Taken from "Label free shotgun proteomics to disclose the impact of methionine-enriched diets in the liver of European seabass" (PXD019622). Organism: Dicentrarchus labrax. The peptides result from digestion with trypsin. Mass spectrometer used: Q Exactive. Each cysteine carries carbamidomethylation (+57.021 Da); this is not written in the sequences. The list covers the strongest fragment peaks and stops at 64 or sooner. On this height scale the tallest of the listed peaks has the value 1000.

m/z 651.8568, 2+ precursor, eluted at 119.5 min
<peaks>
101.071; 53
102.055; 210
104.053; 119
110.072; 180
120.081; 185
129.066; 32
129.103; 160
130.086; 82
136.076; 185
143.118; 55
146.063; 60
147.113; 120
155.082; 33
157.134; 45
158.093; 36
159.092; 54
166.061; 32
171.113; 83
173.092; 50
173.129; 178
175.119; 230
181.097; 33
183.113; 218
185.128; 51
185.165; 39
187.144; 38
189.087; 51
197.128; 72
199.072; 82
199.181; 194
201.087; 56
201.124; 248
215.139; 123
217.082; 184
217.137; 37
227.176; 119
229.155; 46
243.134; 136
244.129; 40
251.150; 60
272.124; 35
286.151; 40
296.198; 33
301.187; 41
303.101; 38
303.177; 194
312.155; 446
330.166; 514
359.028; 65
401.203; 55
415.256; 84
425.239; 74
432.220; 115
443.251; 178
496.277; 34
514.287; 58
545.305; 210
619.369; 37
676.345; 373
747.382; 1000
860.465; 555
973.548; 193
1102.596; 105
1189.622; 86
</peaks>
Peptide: ISELIAMLEQR
Conf.: very high
Modifications: none; Formula: C56H99N15O18S; Theoretical neutral mass: 1301.7013 Da; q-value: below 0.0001; Measured neutral mass: 1301.699 Da
Fragment ions: Imm-Q 101.07 | Imm-E 102.06 | Imm-M 104.05 | int IA-CO 157.13 | y1-NH3+ 158.09 | a2+ 173.13 | y1+ 175.12 | b2-H2O+ 183.11 | int IA 185.13 | int SE-CO 189.09 | int SE-H2O 199.07 | int LI-CO 199.18 | b2+ 201.12 | int EL-CO 215.14 | int SE 217.08 | int LI 227.18 | int EL 243.13 | y2-NH3+ 286.15 | y2+ 303.18 | b3-H2O+ 312.16 | b3+ 330.17 | a4+ 415.26 | b4-H2O+ 425.24 | y3+ 432.22 | b4+ 443.25 | y4+ 545.31 | y5+ 676.35 | y6+ 747.38 | y7+ 860.47 | y8+ 973.55 | y9+ 1102.60 | y10+ 1189.62